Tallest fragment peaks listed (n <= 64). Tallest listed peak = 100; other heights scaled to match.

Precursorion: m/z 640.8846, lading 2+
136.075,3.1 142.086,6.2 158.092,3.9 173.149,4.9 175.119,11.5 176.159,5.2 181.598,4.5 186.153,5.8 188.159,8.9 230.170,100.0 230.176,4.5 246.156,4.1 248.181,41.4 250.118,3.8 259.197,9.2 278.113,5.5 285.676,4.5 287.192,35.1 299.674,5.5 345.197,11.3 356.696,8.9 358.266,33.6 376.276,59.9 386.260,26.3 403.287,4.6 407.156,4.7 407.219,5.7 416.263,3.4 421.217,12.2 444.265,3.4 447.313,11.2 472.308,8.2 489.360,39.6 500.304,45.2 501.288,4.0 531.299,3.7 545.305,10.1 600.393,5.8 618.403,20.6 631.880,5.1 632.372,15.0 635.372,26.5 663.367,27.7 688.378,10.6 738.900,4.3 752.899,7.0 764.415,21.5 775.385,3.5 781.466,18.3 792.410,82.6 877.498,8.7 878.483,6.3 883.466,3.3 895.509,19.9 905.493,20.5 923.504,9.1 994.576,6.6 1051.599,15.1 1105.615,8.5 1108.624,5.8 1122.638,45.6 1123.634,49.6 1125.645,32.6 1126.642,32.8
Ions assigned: cleaved tag (230.170), b5 (792.410), y1 (376.276), b3 (500.304), y2 (489.360), b1 (287.192), a2 (358.266), b4 (663.367), a4 (635.372), b2 (386.260), a5 (764.415), y3 (618.403), b6 (905.493), y5 (895.509), y4 (781.466), prec-NH3++ (632.372), a1 (259.197), y5-H2O (877.498), a3 (472.308), y6 (994.576), y5-NH3 (878.483), y3-H2O (600.393), int NY (278.113), prec-H2O++ (631.880), int NYE (407.156), int NY-CO (250.118), b5-NH3 (775.385), Imm-Y (136.075)
Best candidate: [TMT6plex]-GVNYEIK[TMT6plex]
ID confidence: secure
Alternative assignments: none found
Modified residues: a TMT 6/10/11-plex tag on the N-terminus and a TMT 6/10/11-plex tag on K7
Precursor mass error: +0.4 ppm
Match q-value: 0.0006
Organism: Rattus norvegicus
Residues whose order the peaks leave open: none

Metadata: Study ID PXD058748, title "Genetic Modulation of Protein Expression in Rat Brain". Sampled organism(s): Rattus norvegicus. Recorded for this sample: material: whole brain. Digestion: trypsin. Acquisition: HCD on Orbitrap Fusion.